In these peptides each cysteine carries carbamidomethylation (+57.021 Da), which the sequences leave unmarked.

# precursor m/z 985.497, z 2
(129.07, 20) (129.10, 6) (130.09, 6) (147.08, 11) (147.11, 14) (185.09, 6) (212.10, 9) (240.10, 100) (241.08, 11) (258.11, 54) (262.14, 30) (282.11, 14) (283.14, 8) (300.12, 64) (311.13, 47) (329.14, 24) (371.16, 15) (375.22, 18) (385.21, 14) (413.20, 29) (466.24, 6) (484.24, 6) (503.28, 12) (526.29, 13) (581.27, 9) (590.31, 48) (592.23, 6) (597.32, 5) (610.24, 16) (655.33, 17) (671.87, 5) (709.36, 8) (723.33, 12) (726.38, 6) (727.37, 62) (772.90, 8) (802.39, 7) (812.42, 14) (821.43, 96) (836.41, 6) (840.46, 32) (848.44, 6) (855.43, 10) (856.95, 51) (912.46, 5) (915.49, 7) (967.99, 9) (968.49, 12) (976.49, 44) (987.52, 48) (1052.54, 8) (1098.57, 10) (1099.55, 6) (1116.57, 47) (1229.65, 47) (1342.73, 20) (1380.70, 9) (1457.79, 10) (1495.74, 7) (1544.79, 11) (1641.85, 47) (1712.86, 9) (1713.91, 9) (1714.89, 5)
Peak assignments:
147.11  y1 +K
262.14  y2 +D
375.22  y3 +I
503.28  y4 +Q
590.31  y5 +S
727.37  y6 +H
840.46  y7 +L
987.52  y8 +F
1116.57  y9 +E
1229.65  y10 +L
1342.73  y11 +L
671.87  y11^2
1544.79  y13 +SD
772.90  y13^2
1641.85  y14 +P
821.43  y14^2
856.95  y15^2 +A
258.11  b2 +EQ
329.14  b3 +A
129.10  y1-18
130.09  y1-17
709.36  y6-18
812.42  y14-18^2
848.44  y15-17^2
912.46  y16-17^2
240.10  b2-18
241.08  b2-17
311.13  b3-18
610.24  b6-18
723.33  b7-18
836.41  b8-18
976.49  p-18^2
185.09  int. PS
282.11  int. PSD-18
300.12  int. PSD
371.16  int. APSD
413.20  int. PSDL
466.24  int. LHSQ
526.29  int. PSDLL
655.33  int. PSDLLE
Match: EQAPSDLLEFLHSQIDK, almost certain
Chemical formula: C87H136N22O30 | Bonds covered: 14 of 16 | From protein: Chondroitin sulfate N-acetylgalactosaminyltransferase 2 (CSGALNACT2, Q8N6G5) | Residues: 114-130 | Precursor neutral mass: 1968.979 Da

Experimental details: The sample was taken from Homo sapiens. The protease used was trypsin. Fragment ions were generated by HCD.